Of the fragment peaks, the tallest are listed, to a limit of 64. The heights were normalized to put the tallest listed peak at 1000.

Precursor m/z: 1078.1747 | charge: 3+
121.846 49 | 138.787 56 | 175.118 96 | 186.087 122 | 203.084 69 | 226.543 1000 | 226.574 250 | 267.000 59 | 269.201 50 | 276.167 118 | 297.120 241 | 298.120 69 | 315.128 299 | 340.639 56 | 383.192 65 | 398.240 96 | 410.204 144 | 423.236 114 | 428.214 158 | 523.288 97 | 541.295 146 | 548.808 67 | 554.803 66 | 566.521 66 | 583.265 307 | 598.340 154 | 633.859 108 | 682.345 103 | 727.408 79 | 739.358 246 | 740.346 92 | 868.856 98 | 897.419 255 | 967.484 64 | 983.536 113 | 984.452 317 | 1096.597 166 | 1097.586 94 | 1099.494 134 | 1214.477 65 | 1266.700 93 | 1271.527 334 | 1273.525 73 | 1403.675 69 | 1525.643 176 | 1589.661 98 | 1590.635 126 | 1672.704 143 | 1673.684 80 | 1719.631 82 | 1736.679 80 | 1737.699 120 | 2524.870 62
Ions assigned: y1+ +R (175.118); y2+ +T (276.167); y3+ +F (423.236); y4+ +C[+57.0215] (583.265); y5+ +V (682.345); y6+ +G (739.358); y8+ +GT (897.419); y9+ +S (984.452); y10+ +D (1099.494); y12+ +GD (1271.527); y15+ +GNM[+15.9949] (1589.661); y16+ +F (1736.679); y16++ (868.856); b3+ +EGQ (315.128); b4+ +L (428.214); b5+ +L (541.295); b11+ (1096.597); b13+ +VA (1266.700); y16-CH4SO+ (1672.704); b3-H2O+ (297.120); b4-H2O+ (410.204); b5-H2O+ (523.288); internal-GQ (186.087); internal-AM (203.084); internal-AVNI (398.240)
Best match: EGQLLGTAVNIVAMVFGNM[+15.9949]GDDSGTGVC[+57.0215]FTR (0.95)
Intensity explained: 54%
Protein's organism: Fervidobacterium gondwanense
Order not fixed by the main ion series: E1-Q3, G6-I11, V12-A13, M14-V15, G17-M19, G20-D21, G24-T25

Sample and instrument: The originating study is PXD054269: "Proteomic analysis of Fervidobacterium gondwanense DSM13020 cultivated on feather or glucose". Organism: Fervidobacterium gondwanense DSM 13020. Conditions of this sample: strain: DSM 13020; genome: CP126501. Proteins were digested with trypsin. The peptides were measured on Orbitrap Exploris 480.